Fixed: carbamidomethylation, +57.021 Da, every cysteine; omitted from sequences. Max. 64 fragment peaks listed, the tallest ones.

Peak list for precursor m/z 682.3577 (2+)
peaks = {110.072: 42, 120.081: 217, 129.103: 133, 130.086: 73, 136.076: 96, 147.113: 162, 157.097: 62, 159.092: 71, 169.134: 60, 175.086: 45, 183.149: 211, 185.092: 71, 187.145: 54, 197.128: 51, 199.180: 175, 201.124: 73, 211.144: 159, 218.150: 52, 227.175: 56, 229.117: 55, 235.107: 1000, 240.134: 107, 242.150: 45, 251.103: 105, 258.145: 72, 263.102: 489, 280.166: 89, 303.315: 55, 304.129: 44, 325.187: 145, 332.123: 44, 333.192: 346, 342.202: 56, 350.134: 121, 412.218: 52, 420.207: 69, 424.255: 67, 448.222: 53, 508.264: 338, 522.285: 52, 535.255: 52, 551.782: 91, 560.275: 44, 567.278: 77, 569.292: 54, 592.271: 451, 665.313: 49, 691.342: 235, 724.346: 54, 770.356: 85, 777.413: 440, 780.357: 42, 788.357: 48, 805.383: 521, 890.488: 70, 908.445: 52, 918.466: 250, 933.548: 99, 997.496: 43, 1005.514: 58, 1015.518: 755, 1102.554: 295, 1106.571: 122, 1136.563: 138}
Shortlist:
- GSLTDIPIFSDAK, high
Modifications: none | Monoisotopic mass: 1362.7031 Da | Mass error: -1.6 ppm | Backbone bonds with an ion: 8 of 12 | Measured neutral mass: 1362.701 Da
Explained peaks: 120.08 -> imm F; 129.10 -> y1-H2O; 130.09 -> y1-NH3; 147.11 -> y1; 201.12 -> y2-NH3; 218.15 -> y2; 240.13 -> b3-H2O; 258.15 -> b3; 420.21 -> y4; 567.28 -> y5; 569.29 -> b6-H2O; 777.41 -> y7; 890.49 -> y8; 1005.51 -> y9; 1106.57 -> y10

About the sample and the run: enzyme=trypsin. Fragmented using HCD.